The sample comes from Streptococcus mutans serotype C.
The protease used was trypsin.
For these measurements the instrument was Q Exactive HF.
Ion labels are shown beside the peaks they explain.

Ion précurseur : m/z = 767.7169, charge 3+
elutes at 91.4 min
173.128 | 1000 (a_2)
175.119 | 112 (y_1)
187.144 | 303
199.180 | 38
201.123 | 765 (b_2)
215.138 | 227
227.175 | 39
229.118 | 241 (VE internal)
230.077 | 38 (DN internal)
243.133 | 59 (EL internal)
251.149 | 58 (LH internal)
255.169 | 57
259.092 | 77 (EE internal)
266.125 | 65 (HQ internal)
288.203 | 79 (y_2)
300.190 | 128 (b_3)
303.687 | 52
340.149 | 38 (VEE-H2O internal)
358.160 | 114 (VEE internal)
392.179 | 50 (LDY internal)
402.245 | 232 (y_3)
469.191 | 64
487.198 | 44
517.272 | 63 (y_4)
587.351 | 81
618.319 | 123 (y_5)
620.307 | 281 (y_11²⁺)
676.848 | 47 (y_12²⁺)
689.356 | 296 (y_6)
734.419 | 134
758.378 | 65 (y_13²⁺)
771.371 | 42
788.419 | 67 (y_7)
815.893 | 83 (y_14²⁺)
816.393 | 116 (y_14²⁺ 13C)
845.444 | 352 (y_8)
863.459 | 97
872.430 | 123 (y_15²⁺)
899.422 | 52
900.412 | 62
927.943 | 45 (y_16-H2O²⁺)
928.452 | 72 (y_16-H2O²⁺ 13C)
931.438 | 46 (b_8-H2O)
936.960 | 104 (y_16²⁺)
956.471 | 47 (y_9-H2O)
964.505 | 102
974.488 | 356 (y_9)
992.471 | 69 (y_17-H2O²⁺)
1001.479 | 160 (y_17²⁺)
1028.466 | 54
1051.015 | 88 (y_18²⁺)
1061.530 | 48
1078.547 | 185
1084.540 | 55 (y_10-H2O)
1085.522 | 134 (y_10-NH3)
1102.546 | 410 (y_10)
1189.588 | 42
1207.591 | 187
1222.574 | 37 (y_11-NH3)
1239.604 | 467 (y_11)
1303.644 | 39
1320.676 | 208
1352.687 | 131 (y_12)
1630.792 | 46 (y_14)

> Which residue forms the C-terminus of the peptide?
Arginine, i.e. R.

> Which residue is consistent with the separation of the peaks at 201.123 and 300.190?
The gap is 99.067, which matches valine (V), residue mass 99.068.

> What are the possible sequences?
SLVEELDYLHQEGVATDNLR
ID confidence: 0.99
Competing matches: none
Likely interfering peptide: TILENTEFGLELR (2+, m/z 767.91): b_2 215.138, y_5 587.351, y_6 734.419, y_7 863.459, y_8 964.505, y_9 1078.547, y_10 1207.591, y_11 1320.676